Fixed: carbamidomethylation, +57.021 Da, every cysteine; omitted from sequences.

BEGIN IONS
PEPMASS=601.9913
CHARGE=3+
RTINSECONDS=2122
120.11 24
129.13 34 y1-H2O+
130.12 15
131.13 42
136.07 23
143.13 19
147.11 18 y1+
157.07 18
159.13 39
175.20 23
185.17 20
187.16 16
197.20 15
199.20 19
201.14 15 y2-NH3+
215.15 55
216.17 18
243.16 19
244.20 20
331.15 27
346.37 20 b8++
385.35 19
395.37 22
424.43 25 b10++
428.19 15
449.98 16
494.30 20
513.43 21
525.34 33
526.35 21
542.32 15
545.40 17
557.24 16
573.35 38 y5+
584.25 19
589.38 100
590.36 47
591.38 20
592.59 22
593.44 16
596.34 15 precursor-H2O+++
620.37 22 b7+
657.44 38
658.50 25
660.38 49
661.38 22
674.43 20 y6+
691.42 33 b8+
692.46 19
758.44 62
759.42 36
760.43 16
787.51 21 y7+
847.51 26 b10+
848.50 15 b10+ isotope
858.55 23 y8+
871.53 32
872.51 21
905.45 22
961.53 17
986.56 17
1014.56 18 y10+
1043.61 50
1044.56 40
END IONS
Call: HVSPAGAAVGVALTPEEAK
Certainty: confident
PTMs: none | Formula: C79H130N22O26 | Precursor error: -0.3 ppm | Backbone bonds with an ion: 9 of 18 | Source protein: Bifunctional purine biosynthesis protein ATIC (A0A913XYF0) | Precursor neutral mass: 1802.952 Da | Residues whose order the peaks leave open: H1-A7, P15-A18

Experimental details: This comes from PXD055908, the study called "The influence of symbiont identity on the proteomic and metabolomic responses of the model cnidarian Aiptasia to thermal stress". organism=Exaiptasia diaphana. Experimental condition: material: host tissue fraction (symbionts removed). Proteins were digested with trypsin. Recorded with HCD fragmentation (instrument: Orbitrap Fusion Lumos). Fragment tolerance: 0.5 m/z.